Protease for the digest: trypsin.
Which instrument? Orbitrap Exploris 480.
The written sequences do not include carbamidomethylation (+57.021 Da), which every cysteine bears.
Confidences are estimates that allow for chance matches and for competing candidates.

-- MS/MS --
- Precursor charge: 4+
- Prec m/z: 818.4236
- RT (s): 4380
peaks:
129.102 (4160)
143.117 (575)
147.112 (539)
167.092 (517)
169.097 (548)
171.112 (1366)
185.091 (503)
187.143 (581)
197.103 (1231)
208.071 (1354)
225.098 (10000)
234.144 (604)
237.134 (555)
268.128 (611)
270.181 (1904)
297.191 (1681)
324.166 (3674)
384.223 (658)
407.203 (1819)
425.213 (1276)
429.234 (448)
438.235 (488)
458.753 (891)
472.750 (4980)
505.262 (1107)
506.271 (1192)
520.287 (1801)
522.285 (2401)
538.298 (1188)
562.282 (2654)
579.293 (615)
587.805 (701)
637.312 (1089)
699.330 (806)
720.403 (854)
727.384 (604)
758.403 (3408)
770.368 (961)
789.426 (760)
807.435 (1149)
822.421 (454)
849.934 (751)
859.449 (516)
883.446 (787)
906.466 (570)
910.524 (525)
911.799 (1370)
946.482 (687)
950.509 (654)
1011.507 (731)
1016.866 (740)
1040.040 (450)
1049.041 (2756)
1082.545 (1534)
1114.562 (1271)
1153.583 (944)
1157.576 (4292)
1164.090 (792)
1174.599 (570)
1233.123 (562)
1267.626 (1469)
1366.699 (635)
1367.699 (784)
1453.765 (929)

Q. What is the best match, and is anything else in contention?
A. SHVTIPTAHVMPSTLGTSPAKPNSTPVGPSSSK
Conf.: 99%
Runners-up: n/a

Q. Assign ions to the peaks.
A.
147.112,y(1)
234.144,y(2)
505.262,y(5)
562.282,y(6)
758.403,y(8)
859.449,y(9)
946.482,y(10)
1157.576,y(12)
579.293,y(12)^2
1453.765,y(15)
727.384,y(15)^2
849.934,y(18)^2
1049.041,y(22)^2
1114.562,y(23)^2
1164.090,y(24)^2
911.799,y(28)^3
225.098,b(2)
324.166,b(3)
425.213,b(4)
538.298,b(5)
807.435,b(8)
472.750,b(9)^2
522.285,b(10)^2
1174.599,b(11)
587.805,b(11)^2
129.102,y(1)-18
1040.040,y(22)-18^2
407.203,b(4)-18
520.287,b(5)-18
789.426,b(8)-18
197.103,a(2)
143.117,internal-LG-28
169.097,internal-PA
171.112,internal-LG
185.091,internal-PS
237.134,internal-HV
297.191,internal-PAK
384.223,internal-SPAK
438.235,internal-PVGPS
506.271,internal-PTAHV
637.312,internal-PTAHVM

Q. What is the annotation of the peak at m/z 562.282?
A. The ion observed at m/z 562.282 is y(6). It represents the last 6 residues (GPSSSK), charge 1+.

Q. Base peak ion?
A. Assignment for m/z 225.098: b(2), i.e. the first 2 residues (SH), charge 1+.

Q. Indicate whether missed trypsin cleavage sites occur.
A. Missed cleavages: none.